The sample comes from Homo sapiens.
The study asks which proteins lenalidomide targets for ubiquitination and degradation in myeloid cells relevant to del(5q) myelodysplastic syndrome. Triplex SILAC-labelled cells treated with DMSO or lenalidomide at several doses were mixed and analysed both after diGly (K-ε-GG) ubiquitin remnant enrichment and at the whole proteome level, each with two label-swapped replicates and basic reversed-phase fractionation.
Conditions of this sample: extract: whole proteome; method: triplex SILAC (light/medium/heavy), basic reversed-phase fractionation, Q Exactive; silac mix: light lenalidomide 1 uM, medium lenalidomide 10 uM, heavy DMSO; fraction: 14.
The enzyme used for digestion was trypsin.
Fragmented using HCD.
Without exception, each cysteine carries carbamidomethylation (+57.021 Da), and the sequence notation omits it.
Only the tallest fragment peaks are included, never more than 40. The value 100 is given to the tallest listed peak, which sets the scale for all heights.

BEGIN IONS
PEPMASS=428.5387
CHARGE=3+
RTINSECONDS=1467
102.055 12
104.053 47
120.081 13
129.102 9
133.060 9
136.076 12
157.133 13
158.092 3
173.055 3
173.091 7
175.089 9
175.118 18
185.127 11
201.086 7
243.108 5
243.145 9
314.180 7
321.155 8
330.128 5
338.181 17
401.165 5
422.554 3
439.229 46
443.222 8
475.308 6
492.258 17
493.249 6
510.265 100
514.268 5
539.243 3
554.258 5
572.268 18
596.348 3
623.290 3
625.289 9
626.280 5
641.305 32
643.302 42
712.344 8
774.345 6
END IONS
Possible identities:
1) NKAEEAMATYR, 0.99
Mods: none
Chemical formula: C53H86N16O19S
Calculated mass: 1282.5976 Da
Error: -2.6 ppm
Protein match: Rho GTPase-activating protein 45 (ARHGAP45, Q92619)
Organism: Homo sapiens
Observed mass: 1282.594 Da
Peak assignments: 510.265 = y4 | 104.053 = imm M | 439.229 = y3 | 643.302 = b6 | 641.305 = y5 | 572.268 = b5 | 175.118 = y1 | 492.258 = y4-H2O | 338.181 = y2 | 136.076 = imm Y | 102.055 = imm E | 625.289 = b6-H2O | 243.145 = b2 | 443.222 = b4 | 712.344 = y6 | 321.155 = y5²⁺ | 314.180 = b3 | 201.086 = internal AE | 173.091 = internal AT | 774.345 = b7 | 554.258 = b5-H2O | 401.165 = internal AEEA | 626.280 = b6-NH3 | 330.128 = internal AEE | 623.290 = y5-H2O | 158.092 = y1-NH3